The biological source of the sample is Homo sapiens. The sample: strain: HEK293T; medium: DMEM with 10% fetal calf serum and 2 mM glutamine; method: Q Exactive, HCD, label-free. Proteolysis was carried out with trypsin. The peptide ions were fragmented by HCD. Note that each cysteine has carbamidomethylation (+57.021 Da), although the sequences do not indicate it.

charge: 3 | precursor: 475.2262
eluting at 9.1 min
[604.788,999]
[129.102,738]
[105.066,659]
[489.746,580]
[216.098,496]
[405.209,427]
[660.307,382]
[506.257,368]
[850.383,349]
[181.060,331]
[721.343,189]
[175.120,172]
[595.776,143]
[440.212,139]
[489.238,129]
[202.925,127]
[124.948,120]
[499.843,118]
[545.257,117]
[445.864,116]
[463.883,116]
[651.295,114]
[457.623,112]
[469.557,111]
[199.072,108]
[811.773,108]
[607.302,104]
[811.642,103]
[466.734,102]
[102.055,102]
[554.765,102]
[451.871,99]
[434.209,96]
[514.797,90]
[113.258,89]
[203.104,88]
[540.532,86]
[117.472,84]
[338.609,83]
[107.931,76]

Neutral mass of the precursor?
Take the m/z, subtract 1.00728, multiply what remains by 3, and you get 1422.657 Da.

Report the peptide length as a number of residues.
12 residues in total.

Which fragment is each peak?
175.120 is y1+; 405.209 is y3+; 506.257 is y4+; 607.302 is y5+; 721.343 is y6+; 850.383 is y7+; 489.746 is y8++; 604.788 is y10++; 216.098 is b2+; 489.238 is y4-NH3+; 545.257 is y9-H2O++; 595.776 is y10-H2O++; 660.307 is y11-NH3++; 199.072 is b2-NH3+; 469.557 is parent-NH3+++; 203.104 is internal-TT; 102.055 is Imm-E

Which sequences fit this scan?
SQTEKENTTTER
Confidence in the match: 99%
Could also be: none found